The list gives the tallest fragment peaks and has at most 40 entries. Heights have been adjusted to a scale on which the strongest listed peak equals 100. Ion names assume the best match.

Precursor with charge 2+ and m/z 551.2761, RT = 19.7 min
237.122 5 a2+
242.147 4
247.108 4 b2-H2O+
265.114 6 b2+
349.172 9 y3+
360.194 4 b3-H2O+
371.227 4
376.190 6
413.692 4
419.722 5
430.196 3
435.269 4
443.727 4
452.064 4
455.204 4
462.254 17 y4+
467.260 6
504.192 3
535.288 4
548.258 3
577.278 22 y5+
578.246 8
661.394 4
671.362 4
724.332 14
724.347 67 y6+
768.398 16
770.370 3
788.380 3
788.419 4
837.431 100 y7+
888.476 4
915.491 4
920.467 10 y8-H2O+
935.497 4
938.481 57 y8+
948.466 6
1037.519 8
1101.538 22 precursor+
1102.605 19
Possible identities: {"YTLFDLSDK": 0.99}
Molecular formula: C51H76N10O17
Calculated mass: 1100.5390 Da
Precursor mass error: -1.2 ppm
Share of listed intensity explained: 67%
Bond coverage: 6 of 8
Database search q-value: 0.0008
Termini: one end was not made by the enzyme

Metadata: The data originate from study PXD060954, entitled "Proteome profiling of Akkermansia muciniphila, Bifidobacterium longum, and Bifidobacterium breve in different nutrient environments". Species of origin: Akkermansia muciniphila ATCC BAA-835. Experimental condition: strain: ATCC BAA-835; treatment: monoculture; medium: BHI base medium; material: cell pellet; time: 24 h. The enzyme used for digestion was trypsin. The measurements were made on timsTOF Pro.